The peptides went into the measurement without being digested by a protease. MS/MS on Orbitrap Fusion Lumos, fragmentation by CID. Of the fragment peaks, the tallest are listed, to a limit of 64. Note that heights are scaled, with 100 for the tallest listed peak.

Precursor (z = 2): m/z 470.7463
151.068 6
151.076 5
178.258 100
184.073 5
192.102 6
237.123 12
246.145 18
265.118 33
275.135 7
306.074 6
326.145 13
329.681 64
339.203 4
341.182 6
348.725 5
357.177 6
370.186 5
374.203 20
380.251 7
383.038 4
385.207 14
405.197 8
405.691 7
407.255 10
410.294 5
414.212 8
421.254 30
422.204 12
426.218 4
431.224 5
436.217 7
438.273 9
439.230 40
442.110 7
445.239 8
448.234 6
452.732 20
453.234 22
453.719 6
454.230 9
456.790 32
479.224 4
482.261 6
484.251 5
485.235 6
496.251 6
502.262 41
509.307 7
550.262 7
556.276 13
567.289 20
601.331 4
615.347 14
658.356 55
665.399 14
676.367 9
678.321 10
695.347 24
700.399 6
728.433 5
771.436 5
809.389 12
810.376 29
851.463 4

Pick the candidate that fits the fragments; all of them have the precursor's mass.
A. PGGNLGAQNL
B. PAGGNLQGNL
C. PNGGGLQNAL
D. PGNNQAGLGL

The peptide is PGGNLGAQNL (A). b and y ions matched in the spectrum: 11 for A, 5 for B, 5 for C and 1 for D.

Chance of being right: 0.99
Identified fragments: 246.145 is y2 | 326.145 is b4 | 357.177 is y3-NH3 | 374.203 is y3 | 422.204 is b5-NH3 | 439.230 is b5 | 445.239 is y4 | 479.224 is b6-NH3 | 485.235 is y5-NH3 | 496.251 is b6 | 502.262 is y5 | 550.262 is b7-NH3 | 567.289 is b7 | 615.347 is y6 | 678.321 is b8-NH3 | 695.347 is b8 | 809.389 is b9